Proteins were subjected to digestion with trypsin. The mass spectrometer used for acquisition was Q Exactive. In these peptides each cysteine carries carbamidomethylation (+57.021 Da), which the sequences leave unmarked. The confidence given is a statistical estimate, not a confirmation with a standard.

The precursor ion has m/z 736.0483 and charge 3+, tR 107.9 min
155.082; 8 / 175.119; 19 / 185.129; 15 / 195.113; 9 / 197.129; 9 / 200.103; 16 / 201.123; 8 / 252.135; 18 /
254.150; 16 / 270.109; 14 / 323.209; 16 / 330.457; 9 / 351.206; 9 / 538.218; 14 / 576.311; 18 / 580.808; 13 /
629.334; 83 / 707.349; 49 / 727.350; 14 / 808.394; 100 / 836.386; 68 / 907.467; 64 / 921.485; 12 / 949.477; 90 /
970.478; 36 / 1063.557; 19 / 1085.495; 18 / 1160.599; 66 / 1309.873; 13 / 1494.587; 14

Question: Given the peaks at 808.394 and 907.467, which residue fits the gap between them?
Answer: The spacing of 99.073 matches valine (V), whose residue mass is 99.068.

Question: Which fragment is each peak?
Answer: 175.119 y1, 576.311 y5, 808.394 y7, 907.467 y8, 1063.557 y10, 1160.599 y11, 580.808 y11^2+, 629.334 y12^2+, 200.103 b2, 707.349 b7, 836.386 b8, 949.477 b9, 921.485 a9, 155.082 internal-PG, 195.113 internal-PP, 201.123 internal-VT, 252.135 internal-PPG, 254.150 internal-PGV, 351.206 internal-PPGV

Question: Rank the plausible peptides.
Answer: AQVVGHDEIPPGVVTMNSTVR, probability 99%